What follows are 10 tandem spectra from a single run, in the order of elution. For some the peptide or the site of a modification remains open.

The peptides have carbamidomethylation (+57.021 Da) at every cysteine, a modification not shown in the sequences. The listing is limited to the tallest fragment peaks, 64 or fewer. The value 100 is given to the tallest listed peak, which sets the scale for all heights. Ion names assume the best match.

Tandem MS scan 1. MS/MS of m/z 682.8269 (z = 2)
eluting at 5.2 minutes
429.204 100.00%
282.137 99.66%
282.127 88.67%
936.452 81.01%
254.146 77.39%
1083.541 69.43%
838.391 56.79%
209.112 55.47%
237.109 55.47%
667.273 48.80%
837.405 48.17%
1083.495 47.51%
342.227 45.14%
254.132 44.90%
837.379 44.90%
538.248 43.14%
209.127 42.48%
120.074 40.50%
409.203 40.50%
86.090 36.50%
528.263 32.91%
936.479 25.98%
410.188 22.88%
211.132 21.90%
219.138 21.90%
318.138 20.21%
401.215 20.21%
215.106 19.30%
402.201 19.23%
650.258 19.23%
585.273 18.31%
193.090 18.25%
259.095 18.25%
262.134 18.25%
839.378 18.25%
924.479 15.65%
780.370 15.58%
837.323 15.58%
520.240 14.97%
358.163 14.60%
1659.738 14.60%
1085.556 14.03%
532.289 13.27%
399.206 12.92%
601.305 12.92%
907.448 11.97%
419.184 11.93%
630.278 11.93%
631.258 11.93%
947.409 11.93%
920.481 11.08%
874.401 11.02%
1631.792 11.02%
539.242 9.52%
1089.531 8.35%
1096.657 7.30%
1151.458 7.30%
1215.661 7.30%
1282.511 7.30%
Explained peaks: none made
ID: unknown

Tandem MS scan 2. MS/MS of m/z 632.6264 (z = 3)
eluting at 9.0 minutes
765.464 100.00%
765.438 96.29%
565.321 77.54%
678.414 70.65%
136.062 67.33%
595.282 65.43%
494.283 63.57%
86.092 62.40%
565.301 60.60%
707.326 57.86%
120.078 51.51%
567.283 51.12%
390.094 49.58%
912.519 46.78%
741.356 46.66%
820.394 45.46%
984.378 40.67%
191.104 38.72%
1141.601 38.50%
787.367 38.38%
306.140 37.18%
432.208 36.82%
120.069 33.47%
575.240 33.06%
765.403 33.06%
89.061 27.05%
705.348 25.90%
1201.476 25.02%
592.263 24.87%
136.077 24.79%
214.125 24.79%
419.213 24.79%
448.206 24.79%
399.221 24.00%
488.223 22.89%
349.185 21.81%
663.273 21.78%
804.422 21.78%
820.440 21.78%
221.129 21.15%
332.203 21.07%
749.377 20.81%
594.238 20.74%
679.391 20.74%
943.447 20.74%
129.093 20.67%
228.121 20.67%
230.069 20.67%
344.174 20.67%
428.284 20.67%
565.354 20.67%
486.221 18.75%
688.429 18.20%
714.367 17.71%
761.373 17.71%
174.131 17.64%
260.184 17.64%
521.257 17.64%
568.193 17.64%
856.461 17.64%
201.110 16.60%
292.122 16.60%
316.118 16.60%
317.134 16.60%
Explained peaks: none made
ID: unassigned

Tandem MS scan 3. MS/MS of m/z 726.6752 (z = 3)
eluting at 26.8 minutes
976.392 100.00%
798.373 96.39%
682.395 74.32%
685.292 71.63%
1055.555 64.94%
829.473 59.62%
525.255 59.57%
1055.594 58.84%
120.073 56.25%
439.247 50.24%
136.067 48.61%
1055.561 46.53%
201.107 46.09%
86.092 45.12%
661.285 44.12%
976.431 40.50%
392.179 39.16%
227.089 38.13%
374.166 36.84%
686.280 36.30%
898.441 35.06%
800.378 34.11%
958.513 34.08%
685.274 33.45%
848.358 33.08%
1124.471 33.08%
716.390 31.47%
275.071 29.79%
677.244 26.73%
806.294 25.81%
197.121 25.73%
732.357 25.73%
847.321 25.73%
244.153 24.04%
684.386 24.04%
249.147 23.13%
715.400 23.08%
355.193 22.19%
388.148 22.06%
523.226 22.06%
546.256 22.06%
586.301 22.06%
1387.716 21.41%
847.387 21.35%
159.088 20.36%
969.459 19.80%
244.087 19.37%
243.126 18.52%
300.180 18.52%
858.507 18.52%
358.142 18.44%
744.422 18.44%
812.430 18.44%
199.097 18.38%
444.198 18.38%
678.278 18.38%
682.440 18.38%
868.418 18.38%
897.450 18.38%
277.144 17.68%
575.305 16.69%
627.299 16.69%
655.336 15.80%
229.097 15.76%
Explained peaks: none made
ID: no peptide assigned

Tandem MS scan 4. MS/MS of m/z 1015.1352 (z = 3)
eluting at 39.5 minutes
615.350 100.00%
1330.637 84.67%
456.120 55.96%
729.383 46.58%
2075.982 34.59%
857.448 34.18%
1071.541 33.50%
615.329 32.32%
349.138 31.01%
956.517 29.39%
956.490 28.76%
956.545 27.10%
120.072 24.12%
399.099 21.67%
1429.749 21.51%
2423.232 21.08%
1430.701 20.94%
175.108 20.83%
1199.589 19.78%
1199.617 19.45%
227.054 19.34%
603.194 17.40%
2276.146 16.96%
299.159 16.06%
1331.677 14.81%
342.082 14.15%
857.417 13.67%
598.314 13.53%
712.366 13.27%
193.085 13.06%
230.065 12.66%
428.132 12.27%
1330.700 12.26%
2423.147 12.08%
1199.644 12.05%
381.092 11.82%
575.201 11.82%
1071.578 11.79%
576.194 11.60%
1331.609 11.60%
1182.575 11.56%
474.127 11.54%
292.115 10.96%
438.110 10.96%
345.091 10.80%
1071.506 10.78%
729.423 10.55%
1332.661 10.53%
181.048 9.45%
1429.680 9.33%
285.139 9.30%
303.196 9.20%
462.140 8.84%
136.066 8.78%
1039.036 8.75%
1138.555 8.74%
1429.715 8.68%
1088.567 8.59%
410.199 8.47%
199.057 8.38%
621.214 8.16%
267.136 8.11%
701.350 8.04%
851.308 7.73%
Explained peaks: none made
ID: no confident match

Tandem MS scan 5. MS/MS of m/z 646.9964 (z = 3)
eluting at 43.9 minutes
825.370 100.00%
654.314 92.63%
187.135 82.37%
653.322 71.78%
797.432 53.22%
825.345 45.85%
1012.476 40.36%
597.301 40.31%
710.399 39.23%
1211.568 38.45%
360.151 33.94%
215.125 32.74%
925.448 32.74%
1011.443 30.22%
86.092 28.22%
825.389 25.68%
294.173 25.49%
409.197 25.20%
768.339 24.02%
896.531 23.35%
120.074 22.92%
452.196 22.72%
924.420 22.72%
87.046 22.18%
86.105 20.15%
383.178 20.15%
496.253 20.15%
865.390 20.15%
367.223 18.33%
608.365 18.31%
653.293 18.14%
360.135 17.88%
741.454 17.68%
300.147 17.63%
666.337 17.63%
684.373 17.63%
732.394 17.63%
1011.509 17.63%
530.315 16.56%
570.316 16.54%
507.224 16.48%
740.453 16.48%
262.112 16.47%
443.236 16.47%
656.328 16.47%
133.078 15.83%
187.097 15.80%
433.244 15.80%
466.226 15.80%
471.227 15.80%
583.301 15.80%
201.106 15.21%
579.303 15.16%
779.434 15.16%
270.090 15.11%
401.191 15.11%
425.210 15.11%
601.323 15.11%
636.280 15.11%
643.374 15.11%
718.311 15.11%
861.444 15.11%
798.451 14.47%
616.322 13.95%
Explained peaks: none made
ID: unassigned

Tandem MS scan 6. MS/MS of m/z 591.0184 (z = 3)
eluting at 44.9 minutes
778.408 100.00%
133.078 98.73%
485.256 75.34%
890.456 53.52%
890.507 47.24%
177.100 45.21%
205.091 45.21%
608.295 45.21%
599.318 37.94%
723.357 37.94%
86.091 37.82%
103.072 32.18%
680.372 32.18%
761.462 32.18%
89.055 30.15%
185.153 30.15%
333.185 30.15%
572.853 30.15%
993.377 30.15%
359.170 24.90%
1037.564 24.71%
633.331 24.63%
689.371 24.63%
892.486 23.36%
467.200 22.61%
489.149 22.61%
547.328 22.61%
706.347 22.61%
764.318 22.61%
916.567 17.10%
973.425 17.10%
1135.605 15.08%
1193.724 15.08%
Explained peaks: none made
ID: not identified

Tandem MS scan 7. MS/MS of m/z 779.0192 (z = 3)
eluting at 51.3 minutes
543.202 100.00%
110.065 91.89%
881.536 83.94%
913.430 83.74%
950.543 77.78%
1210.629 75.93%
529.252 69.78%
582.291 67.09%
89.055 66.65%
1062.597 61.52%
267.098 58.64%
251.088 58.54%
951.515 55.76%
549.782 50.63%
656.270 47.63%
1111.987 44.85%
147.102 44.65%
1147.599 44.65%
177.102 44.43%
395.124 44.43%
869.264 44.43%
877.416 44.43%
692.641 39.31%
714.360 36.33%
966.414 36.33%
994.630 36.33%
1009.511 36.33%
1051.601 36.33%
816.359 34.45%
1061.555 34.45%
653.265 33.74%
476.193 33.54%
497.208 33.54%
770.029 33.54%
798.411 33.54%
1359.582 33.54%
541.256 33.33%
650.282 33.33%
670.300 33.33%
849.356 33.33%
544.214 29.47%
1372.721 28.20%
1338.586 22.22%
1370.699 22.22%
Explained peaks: none made
ID: not identified

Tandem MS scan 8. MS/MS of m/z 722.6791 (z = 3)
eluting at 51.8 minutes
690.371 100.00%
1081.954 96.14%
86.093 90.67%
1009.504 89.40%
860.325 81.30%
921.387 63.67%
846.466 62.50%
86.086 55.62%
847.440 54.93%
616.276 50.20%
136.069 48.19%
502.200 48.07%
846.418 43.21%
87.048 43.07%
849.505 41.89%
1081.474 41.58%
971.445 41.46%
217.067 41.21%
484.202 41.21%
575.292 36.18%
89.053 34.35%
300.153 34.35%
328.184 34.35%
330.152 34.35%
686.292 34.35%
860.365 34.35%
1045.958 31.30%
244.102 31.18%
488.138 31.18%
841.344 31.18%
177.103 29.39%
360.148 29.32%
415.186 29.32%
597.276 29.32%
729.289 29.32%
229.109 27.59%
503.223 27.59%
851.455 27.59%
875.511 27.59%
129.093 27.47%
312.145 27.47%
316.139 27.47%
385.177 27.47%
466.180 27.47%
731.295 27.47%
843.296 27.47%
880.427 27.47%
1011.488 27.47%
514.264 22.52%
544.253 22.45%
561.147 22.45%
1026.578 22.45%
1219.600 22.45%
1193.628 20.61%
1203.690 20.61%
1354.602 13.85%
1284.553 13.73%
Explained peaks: 690.371 [y6] | 846.466 [y8 +GV] | 1009.504 [y9 +Y] | 1193.628 [y11 +AL] | 731.295 [b6] | 860.325 [b7 +E] | 843.296 [b7-NH3]
ID: LWDSDNEIALYGVLDSLDK - highly likely
Residues the ladder does not order: L1-N6, A9-L10, G12-V13, L14-K19

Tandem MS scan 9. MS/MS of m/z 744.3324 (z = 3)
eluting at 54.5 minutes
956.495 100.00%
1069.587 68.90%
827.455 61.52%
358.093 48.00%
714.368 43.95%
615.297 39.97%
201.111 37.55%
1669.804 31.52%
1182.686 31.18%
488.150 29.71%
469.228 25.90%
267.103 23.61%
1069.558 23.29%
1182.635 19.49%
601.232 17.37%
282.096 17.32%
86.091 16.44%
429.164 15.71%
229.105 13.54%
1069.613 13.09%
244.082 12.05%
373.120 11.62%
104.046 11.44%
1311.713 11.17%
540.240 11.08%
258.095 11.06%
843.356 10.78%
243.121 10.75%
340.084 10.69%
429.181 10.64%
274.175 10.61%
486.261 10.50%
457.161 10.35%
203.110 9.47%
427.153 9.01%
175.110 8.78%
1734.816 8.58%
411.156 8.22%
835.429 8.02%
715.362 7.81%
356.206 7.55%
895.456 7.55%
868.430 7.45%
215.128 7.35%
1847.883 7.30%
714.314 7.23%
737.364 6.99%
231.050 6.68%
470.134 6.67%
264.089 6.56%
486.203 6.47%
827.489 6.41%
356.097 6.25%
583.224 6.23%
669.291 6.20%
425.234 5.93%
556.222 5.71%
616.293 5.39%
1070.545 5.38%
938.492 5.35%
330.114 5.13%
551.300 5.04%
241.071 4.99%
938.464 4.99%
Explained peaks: none made
ID: no confident match

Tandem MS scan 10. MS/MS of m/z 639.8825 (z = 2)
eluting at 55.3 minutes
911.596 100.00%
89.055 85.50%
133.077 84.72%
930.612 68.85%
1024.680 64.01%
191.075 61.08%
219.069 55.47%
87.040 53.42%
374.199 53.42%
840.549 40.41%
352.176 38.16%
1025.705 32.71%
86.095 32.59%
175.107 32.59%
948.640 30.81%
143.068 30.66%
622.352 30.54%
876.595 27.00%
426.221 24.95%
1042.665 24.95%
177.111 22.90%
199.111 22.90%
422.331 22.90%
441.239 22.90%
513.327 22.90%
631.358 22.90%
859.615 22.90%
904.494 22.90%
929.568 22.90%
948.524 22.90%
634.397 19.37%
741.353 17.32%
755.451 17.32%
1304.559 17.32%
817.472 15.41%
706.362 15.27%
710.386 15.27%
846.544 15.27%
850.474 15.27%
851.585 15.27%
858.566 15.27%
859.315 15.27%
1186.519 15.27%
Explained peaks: none made
ID: unknown

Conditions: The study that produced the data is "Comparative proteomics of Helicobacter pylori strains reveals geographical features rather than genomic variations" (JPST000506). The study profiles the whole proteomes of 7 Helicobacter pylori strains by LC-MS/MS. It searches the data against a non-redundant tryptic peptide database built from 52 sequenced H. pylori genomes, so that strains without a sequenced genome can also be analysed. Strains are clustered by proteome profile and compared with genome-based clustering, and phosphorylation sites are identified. Experimental condition: organism: Helicobacter pylori. The protein sample was treated with trypsin for digestion.